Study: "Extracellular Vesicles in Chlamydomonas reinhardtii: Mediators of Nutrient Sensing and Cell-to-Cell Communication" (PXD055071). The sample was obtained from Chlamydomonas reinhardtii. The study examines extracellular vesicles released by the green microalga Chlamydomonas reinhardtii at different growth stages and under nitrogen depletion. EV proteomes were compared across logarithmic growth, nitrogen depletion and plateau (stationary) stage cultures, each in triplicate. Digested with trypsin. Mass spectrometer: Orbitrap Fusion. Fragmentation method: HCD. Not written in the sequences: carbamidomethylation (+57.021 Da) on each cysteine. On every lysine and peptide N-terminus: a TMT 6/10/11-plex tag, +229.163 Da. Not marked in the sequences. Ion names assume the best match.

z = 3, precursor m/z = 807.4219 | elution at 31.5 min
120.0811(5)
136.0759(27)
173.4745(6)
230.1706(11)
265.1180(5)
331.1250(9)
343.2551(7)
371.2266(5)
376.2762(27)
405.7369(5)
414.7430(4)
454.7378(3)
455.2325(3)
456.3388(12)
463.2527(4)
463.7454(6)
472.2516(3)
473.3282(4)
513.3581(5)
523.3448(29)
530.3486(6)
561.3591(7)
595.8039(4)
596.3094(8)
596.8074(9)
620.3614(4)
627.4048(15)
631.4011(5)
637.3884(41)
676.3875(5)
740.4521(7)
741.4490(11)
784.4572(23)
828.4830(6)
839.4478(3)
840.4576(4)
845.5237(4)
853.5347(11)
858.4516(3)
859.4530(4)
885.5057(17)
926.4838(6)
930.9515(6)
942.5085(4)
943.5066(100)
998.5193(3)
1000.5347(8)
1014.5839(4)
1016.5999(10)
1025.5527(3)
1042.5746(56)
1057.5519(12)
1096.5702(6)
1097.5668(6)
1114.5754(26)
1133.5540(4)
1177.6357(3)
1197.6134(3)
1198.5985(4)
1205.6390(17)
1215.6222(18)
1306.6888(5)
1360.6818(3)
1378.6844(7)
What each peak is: 376.2762 y1 +K | 523.3448 y2 +F | 637.3884 y3 +N | 784.4572 y4 +F | 885.5057 y5 +T | 1000.5347 y6 +D | 1057.5519 y7 +G | 1114.5754 y8 +G | 1215.6222 y9 +T | 1378.6844 y10 +Y | 343.2551 b1 +L | 456.3388 b2 +L | 513.3581 b3 +G | 627.4048 b4 +N | 741.4490 b5 +N | 828.4830 b6 +S | 943.5066 b7 +D | 1042.5746 b8 +V | 1205.6390 b9 +Y | 1306.6888 b10 +T | 620.3614 y3-17 | 1096.5702 y8-18 | 1197.6134 y9-18 | 1198.5985 y9-17 | 1360.6818 y10-18 | 926.4838 b7-17 | 1025.5527 b8-17 | 1014.5839 a8 | 265.1180 YT internal | 331.1250 TGGD internal | 120.0811 immonium F | 136.0759 immonium Y | 230.1706 cleaved tag | 1097.5668 y8-18 13C
Top candidate: LLGNNSDVYTGGDTFNFK
How sure: high, 99%
Chemical formula: C103[13C]8H168N24[15N]2O34
Monoisotopic mass: 2419.2425 Da
Mass error: +0.6 ppm
Matched intensity: 78%
Bond coverage: 17 of 17
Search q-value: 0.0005
Measured neutral mass: 2419.244 Da
Order taken from the database: none